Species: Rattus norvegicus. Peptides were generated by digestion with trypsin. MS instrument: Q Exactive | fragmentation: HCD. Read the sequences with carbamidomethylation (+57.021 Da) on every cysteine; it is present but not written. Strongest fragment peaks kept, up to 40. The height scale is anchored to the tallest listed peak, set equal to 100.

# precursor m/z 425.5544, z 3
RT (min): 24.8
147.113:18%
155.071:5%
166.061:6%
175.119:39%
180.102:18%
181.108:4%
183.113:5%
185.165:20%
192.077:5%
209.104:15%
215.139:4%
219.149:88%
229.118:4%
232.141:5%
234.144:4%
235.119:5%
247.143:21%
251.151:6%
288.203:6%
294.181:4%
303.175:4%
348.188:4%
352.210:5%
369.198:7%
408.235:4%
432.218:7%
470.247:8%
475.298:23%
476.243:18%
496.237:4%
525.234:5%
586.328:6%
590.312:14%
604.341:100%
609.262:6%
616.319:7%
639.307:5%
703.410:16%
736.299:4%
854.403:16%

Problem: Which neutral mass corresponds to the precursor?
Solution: Neutral mass: 1273.641 Da; formula: (m/z − 1.00728) × 3.

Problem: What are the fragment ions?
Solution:
147.113: y1
234.144: y2
348.188: y3
476.243: y4
639.307: y5
854.403: y7
496.237: y8++
185.165: a2

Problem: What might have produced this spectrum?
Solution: VIAHSQYQNSK (near certain, 99%)

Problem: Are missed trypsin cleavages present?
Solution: Zero.

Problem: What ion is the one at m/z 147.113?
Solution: m/z: 147.113 | Ion: y1 | Description: the last residue (K), charge 1+

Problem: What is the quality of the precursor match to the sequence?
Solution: The calculated value is m/z 425.5544, and the resulting error is -0.1 ppm.

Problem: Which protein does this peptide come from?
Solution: 5-formyltetrahydrofolate cyclo-ligase (Mthfs, A0ABK0LXC0), residues 40 to 50.